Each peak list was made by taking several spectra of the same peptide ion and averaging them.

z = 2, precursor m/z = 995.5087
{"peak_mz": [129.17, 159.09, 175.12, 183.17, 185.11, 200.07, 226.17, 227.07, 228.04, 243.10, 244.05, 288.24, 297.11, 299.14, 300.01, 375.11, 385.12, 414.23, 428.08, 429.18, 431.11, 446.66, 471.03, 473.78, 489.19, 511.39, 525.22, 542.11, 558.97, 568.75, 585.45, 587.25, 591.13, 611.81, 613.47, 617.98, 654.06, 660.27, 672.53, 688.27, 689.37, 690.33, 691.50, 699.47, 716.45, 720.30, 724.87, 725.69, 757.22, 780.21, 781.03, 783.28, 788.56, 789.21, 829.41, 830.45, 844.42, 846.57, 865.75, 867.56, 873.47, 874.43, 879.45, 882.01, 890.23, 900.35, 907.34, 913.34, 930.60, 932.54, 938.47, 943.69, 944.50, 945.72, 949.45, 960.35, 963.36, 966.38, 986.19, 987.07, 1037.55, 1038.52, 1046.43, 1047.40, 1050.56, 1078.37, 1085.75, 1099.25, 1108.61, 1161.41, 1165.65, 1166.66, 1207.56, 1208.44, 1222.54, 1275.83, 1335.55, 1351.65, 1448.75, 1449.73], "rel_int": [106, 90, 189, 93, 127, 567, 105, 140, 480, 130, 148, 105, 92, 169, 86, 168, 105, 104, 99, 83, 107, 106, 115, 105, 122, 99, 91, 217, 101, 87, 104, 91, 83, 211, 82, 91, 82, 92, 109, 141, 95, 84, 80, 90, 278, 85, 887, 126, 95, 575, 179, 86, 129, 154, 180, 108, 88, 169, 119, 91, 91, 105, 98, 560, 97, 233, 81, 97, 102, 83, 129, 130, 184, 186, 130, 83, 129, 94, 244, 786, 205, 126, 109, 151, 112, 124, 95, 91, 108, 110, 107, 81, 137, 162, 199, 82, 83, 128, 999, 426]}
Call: NIADQPEGGAHALNINSLR - 99%
Modifications: none | Molecular formula: C83H136N28O29 | Monoisotopic mass: 1989.0028 Da | Explained intensity: 45%
Interpreted peaks:
y1+	175.12
a2+	200.07
b2+	228.04
y2+	288.24
b3+	299.14
y3+	375.11
b4+	414.23
y4+	489.19
b5-NH3+	525.22
b5+	542.11
y12++	611.81
y6+	716.45
y14++	724.87
y7+	829.41
y7+ isotope	830.45
y16++	846.57
y17++	882.01
y8+	900.35
y18++	938.47
y9+	1037.55
y9+ isotope	1038.52
y10+	1108.61
b12+	1161.41
y11+	1165.65
y11+ isotope	1166.66
y12+	1222.54
y13+	1351.65
y14+	1448.75
y14+ isotope	1449.73

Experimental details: Species sampled: Zea mays. The fragmentation method was HCD. Fragment tolerance: 0.5 m/z.